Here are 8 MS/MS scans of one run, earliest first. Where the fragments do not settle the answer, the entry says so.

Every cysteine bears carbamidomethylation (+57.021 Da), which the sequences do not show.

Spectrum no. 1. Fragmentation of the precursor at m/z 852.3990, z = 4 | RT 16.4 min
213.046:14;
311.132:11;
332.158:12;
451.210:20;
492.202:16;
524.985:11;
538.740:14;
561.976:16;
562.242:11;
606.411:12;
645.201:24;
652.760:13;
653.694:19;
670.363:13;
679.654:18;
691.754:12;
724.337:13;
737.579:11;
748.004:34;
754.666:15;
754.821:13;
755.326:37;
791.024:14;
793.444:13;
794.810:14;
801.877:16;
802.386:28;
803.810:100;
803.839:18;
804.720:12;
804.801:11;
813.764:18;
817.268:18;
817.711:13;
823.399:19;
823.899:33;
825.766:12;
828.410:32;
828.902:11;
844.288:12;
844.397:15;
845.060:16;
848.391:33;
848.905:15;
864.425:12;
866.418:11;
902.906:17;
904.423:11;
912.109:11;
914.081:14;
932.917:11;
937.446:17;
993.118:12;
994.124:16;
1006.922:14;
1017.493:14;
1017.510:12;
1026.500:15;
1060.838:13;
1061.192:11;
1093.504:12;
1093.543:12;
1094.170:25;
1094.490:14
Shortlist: {"KTEAPAAPAAQETKS[Phospho]DGAPASDSKPGSSEAAPSSK": 0.35, "KT[Phospho]EAPAAPAAQETKSDGAPASDSKPGSSEAAPSSK": 0.10, "KTEAPAAPAAQET[Phospho]KSDGAPASDSKPGSSEAAPSSK": 0.05}
These differ only in where the modification sits.
Measured neutral mass: 3405.567 Da
Interpreted peaks, assuming the first: 748.004 [y23(3+)] | 828.410 [y18-18(2+)] | 902.906 [b18(2+)] | 801.877 [y17(2+)] | 754.666 [b23(3+)] | 1017.493 [y11] | 791.024 [y24(3+)] | 1006.922 [y21(2+)] | 993.118 [y31(3+)] | 1093.504 [y34(3+)] | 828.902 [y18-17(2+)]

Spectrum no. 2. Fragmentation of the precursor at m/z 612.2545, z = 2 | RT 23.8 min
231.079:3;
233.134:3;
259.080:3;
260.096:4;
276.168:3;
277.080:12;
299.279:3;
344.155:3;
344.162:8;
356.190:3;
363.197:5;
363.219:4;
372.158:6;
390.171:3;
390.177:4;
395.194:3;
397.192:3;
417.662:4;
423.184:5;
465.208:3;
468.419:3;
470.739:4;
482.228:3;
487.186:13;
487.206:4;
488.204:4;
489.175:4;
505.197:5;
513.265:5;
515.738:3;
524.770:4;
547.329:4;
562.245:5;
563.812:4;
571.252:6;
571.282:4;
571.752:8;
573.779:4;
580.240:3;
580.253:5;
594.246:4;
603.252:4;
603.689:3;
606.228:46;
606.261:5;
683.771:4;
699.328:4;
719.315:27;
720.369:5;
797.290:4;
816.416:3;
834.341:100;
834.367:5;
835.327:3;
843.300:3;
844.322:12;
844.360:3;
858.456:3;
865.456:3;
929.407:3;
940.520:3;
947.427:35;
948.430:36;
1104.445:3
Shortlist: {"EM[Oxidation]IDIY[Phospho]STR": 0.99}
Formula: C48H79N12O21PS
Taxon: Homo sapiens
Measured neutral mass: 1222.494 Da
Interpreted peaks: 834.341 [y6] | 606.228 [y4] | 948.430 [y7 M+1] | 947.427 [y7] | 719.315 [y5] | 487.186 [b4-18] | 277.080 [b2] | 372.158 [b3-18] | 580.253 [precursor-64(2+)] | 505.197 [b4] | 363.197 [y3] | 603.252 [precursor-18(2+)] | 465.208 [y7-18(2+)] | 276.168 [y2] | 929.407 [y7-18] | 843.300 [b6-18] | 390.171 [b3]

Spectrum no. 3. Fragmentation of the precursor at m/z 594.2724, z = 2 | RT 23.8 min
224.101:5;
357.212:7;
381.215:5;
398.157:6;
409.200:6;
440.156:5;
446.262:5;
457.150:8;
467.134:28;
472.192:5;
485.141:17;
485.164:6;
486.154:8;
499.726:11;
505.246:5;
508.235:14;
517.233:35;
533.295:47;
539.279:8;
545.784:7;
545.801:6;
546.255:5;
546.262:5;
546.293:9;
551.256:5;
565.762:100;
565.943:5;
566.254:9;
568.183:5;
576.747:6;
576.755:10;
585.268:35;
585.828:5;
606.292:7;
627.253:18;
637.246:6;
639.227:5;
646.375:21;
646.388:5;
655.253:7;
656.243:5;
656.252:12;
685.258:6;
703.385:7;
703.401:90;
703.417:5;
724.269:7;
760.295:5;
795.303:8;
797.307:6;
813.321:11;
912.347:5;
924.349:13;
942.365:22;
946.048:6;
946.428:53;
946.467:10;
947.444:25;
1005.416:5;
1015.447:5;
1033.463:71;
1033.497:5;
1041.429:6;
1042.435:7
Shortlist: {"GPSY[Phospho]GLSAEVK": 0.99}
Formula: C49H79N12O20P
Measured neutral mass: 1186.530 Da
Interpreted peaks: 565.762 [y10(2+)] | 703.401 [y7] | 1033.463 [y9] | 946.428 [y8] | 533.295 [y5] | 585.268 [precursor-18(2+)] | 517.233 [y9(2+)] | 467.134 [b4-18] | 942.365 [b9] | 646.375 [y6] | 627.253 [a6] | 485.141 [b4] | 508.235 [y9-18(2+)] | 924.349 [b9-18] | 813.321 [b8] | 795.303 [b8-18] | 457.150 [a4] | 655.253 [b6] | 357.212 [y3-18] | 724.269 [b7-18] | 1042.435 [b10 M+1] | 1041.429 [b10] | 685.258 [PSY[Phospho]GLS internal] | 637.246 [b6-18] | 224.101 [b3-18] | 446.262 [y4] | 1015.447 [y9-18]

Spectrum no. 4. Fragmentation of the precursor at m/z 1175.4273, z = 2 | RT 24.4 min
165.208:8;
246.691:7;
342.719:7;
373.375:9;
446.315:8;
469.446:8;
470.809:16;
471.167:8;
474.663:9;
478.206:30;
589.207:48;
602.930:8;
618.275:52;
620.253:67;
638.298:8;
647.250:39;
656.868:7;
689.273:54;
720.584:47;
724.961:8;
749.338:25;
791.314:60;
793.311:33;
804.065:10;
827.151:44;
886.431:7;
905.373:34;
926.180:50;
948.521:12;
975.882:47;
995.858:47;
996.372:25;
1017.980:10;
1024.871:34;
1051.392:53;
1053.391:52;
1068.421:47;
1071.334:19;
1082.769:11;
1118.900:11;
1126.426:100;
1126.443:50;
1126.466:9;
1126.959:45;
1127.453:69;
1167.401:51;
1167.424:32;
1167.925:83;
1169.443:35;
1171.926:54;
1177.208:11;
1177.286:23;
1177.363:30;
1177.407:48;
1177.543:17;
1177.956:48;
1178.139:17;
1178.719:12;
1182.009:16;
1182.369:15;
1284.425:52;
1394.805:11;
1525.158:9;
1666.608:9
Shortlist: {"NMGGPYGGGNYGPGGS[Phospho]GGS[Phospho]GGYGGR": 0.35, "NMGGPYGGGNYGPGGSGGS[Phospho]GGY[Phospho]GGR": 0.30, "NMGGPYGGGNYGPGGS[Phospho]GGSGGY[Phospho]GGR": 0.15, "NMGGPYGGGNY[Phospho]GPGGSGGS[Phospho]GGYGGR": 0.05}
These differ only in where the modification sits.
Taxon: Homo sapiens
Measured neutral mass: 2348.840 Da
Interpreted peaks, assuming the first: 1126.426 [precursor-98(2+)] | 620.253 [b6] | 791.314 [b9] | 1051.392 [b11-17] | 995.858 [y21(2+)] | 1068.421 [b11] | 905.373 [b10] | 749.338 [y9-98] | 1071.334 [y11]

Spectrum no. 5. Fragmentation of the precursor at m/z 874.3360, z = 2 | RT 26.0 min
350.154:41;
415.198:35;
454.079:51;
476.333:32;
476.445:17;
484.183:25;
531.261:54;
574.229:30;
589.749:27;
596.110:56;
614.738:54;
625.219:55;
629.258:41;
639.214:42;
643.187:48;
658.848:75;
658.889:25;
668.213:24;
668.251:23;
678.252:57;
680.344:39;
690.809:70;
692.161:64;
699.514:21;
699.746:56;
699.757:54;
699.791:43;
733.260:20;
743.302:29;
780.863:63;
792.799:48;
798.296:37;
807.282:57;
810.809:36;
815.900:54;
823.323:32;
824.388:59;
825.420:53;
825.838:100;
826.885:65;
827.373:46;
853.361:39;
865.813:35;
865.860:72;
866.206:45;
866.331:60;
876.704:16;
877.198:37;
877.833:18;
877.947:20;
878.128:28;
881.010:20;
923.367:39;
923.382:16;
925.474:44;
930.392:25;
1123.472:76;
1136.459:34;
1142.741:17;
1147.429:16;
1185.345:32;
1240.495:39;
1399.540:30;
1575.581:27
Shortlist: {"YWCDAEYDAY[Phospho]RR": 0.70, "YWCDAEY[Phospho]DAYRR": 0.20}
These differ only in where the modification sits.
Taxon: Homo sapiens
Measured neutral mass: 1746.657 Da
Interpreted peaks, assuming the first: 1123.472 [y8] | 807.282 [b6-18] | 678.252 [b5-18] | 625.219 [b4] | 699.757 [y10(2+)] | 792.799 [y11(2+)] | 350.154 [b2] | 865.813 [precursor-17(2+)] | 743.302 [y5-17] | 923.382 [y6]

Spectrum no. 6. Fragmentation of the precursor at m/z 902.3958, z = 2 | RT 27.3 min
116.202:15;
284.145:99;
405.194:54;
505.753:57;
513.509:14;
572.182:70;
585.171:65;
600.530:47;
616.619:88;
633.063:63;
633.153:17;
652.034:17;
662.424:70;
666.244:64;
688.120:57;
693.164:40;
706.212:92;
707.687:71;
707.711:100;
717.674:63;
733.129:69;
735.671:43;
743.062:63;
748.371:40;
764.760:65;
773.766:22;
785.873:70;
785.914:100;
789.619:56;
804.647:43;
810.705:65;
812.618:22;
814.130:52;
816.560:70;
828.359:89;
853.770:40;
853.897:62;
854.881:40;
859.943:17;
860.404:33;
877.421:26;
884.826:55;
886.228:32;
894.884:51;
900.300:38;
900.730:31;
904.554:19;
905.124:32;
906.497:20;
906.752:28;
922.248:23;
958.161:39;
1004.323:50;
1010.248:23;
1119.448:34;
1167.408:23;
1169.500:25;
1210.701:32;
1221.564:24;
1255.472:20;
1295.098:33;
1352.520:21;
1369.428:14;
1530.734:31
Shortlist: {"YQVGVHY[Phospho]ELTEEEK": 0.75, "Y[Phospho]QVGVHYELTEEEK": 0.15}
These differ only in where the modification sits.
Taxon: Homo sapiens
Measured neutral mass: 1802.777 Da
Interpreted peaks, assuming the first: 405.194 [y3] | 748.371 [y6] | 860.404 [y7-17] | 877.421 [y7] | 1169.500 [b9]

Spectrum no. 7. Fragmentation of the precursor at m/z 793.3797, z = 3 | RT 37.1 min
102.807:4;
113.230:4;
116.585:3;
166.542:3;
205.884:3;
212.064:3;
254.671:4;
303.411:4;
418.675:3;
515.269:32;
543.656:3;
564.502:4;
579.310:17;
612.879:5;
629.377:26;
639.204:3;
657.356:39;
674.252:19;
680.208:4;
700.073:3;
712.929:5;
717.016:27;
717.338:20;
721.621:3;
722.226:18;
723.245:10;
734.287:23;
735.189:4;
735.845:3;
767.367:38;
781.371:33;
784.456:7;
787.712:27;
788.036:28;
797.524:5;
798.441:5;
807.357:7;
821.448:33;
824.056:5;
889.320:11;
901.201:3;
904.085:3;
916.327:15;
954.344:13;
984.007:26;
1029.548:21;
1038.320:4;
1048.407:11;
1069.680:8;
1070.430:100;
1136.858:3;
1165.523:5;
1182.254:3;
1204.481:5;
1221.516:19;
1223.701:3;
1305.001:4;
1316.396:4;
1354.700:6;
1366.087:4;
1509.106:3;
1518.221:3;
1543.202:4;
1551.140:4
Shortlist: {"ETTY[Phospho]YDVLGVKPNATQEELK": 0.30, "ETT[Phospho]YYDVLGVKPNATQEELK": 0.15, "ETTYY[Phospho]DVLGVKPNATQEELK": 0.10, "ET[Phospho]TYYDVLGVKPNATQEELK": 0.05}
These differ only in where the modification sits.
Measured neutral mass: 2377.117 Da
Interpreted peaks, assuming the first: 657.356 [y12(2+)] | 515.269 [y9(2+)] | 787.712 [precursor-17(3+)] | 1221.516 [b10] | 579.310 [y10(2+)] | 807.357 [b14-18(2+)]

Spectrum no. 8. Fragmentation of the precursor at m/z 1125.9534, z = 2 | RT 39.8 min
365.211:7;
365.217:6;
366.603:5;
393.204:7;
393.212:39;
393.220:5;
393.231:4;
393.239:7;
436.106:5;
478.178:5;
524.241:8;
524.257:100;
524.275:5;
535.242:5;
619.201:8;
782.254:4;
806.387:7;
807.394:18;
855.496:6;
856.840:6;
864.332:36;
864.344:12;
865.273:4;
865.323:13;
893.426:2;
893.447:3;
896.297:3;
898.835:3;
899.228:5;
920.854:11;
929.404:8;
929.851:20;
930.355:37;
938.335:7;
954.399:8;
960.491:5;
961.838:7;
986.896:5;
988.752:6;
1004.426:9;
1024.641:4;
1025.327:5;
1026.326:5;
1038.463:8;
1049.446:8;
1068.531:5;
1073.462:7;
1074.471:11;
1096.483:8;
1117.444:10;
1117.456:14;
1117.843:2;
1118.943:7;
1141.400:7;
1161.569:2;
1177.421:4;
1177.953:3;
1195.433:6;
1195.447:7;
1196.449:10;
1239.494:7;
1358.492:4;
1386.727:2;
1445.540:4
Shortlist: {"[Gln->pyro-Glu]-QPAIMPGQSYGLEDGSCSY[Phospho]K": 0.65, "[Gln->pyro-Glu]-QPAIMPGQSYGLEDGS[Phospho]CSYK": 0.10, "[Gln->pyro-Glu]-QPAIMPGQSYGLEDGSCS[Phospho]YK": 0.10}
These differ only in where the modification sits.
Taxon: Homo sapiens
Measured neutral mass: 2249.892 Da
Interpreted peaks, assuming the first: 524.257 [b5] | 393.212 [b4] | 930.355 [y16(2+) M+1] | 864.332 [y15(2+)] | 929.851 [y16(2+)] | 920.854 [y16-18(2+)] | 1117.444 [precursor-17(2+)] | 619.201 [y4-18] | 1096.483 [b11-17] | 1038.463 [b10-18] | 806.387 [b8] | 1195.433 [y10] | 365.217 [a4] | 1026.326 [y8 M+1] | 1025.327 [y8] | 1358.492 [y11] | 1445.540 [y12] | 1177.421 [y10-18] | 896.297 [y7] | 893.426 [b9]

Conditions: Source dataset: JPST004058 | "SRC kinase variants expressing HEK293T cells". In terms of species, the sample is from Homo sapiens. Recorded for this sample: strain: HEK293T; material: cell lysate; extract: TiO2 phosphopeptide enrichment. Digest: trypsin.